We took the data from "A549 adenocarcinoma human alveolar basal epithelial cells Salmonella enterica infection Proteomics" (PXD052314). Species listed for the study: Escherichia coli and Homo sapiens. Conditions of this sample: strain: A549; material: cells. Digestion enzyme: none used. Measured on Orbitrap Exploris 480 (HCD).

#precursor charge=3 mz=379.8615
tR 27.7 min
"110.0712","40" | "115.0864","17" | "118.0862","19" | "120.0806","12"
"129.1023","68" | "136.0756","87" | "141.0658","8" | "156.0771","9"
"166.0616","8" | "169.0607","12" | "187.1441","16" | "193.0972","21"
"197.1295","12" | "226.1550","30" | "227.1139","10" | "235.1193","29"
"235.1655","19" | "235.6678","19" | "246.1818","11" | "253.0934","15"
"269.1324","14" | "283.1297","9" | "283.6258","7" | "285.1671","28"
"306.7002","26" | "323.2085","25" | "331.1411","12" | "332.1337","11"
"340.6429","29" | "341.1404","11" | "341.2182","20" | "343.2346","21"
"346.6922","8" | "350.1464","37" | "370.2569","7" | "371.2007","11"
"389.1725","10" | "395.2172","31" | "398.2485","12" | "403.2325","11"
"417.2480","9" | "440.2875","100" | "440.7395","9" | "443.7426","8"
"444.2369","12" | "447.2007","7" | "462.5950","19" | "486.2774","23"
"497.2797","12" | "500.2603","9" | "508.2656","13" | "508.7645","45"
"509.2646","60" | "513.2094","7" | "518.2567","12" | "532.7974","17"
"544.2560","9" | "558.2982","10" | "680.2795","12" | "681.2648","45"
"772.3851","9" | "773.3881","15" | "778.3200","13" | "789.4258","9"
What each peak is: 118.0862 -> y1 +V, 246.1818 -> y2 +K, 343.2346 -> y3 +P, 440.2875 -> y4 +P, 346.6922 -> y6++ +HD, 789.4258 -> y7 +P, 395.2172 -> y7++, 169.0607 -> b2-NH3, 331.1411 -> b3-H2O, 283.1297 -> b5-H2O++, 283.6258 -> b5-NH3++, 680.2795 -> b6-H2O, 681.2648 -> b6-NH3, 340.6429 -> b6-H2O++, 778.3200 -> b7-NH3, 389.1725 -> b7-H2O++, 323.2085 -> int PPK, 350.1464 -> int PHD, 447.2007 -> int PHDP, 513.2094 -> int YPHD, 544.2560 -> int PHDPP, 110.0712 -> Imm-H, 136.0756 -> Imm-Y
Proposed sequence: QGYPHDPPKV 99%
PTMs: none | Bond coverage: 6 of 9 | Protein: NEDD8-conjugating enzyme Ubc12 (UBE2M, P61081) | Protein positions: 84-93 | Organism: Homo sapiens | Measured neutral mass: 1136.563 Da | Order taken from the database: Q1-Y3, H5-D6
Likely also present: GARIVSRPEELRE [z=4] - 285.1671 -> b3, 398.2485 -> b4, 417.2480 -> y3, 772.3851 -> y6